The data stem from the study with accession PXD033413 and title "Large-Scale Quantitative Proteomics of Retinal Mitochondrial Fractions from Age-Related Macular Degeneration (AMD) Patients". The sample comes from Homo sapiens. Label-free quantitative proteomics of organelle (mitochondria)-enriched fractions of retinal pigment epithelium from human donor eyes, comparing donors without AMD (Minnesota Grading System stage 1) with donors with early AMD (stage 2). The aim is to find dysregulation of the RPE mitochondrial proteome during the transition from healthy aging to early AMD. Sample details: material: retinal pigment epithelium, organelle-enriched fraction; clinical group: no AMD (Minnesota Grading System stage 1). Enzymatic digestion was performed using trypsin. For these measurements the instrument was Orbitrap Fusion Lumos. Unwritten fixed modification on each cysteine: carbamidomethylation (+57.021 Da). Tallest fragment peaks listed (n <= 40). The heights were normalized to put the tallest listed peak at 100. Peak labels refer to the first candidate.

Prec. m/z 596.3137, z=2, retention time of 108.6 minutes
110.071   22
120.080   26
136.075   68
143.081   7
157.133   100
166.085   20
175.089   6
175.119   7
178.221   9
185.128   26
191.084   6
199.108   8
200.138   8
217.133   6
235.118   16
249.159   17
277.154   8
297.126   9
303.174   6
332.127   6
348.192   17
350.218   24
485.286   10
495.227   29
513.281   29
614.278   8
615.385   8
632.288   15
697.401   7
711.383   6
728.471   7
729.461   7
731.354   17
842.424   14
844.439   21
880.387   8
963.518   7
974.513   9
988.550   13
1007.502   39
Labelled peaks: {"Imm-H": 110.071, "Imm-F": 120.080, "Imm-Y": 136.075, "a2": 157.133, "y1": 166.085, "b2": 185.128, "PT internal": 199.108, "HP internal": 235.118, "LY-28 internal": 249.159, "LY internal": 277.154, "y2": 297.126, "b3": 348.192, "IVH internal": 350.218, "y4": 495.227, "YIVH internal": 513.281, "y5-18": 614.278, "y5": 632.288, "b6": 697.401, "y6": 731.354, "y7": 844.439, "y8": 1007.502}
Peptide: ALYIVHPTMF
Confidence: very strong, 99%
Formula: C58H86N12O13S
Calculated monoisotopic mass: 1190.6158 Da
Error: -2.5 ppm
Bonds covered: 7 of 9
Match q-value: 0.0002
Species: Homo sapiens